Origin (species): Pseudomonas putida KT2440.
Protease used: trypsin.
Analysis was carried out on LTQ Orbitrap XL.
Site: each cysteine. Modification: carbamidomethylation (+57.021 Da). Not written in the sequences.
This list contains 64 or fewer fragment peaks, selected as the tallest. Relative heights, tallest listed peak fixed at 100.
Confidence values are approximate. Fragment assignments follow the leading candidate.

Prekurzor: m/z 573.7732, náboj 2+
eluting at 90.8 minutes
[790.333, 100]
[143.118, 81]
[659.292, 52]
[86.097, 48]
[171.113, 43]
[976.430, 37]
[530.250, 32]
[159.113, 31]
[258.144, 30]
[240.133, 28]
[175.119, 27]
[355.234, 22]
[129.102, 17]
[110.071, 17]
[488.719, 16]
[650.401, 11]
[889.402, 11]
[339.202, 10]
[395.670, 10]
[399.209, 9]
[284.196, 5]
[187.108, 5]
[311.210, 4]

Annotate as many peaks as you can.
Imm-L/I: 86.097
Imm-H: 110.071
a2: 143.118
SV-CO internal: 159.113
b2: 171.113
y1: 175.119
SV internal: 187.108
b3-H2O: 240.133
b3: 258.144
b4-H2O: 339.202
y6^2: 395.670
y3: 399.209
y8^2: 488.719
y4: 530.250
y5: 659.292
y6: 790.333
y7: 889.402
y8: 976.430

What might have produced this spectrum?
GLSVMEMSHR
ID confidence: confident

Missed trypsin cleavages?
There are none.

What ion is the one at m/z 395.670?
That peak, m/z 395.670, is y6^2: the last 6 residues (MEMSHR), charge 2+.

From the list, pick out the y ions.
y1, y3, y4, y5, y6, y7 and y8.

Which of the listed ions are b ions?
b2 and b3.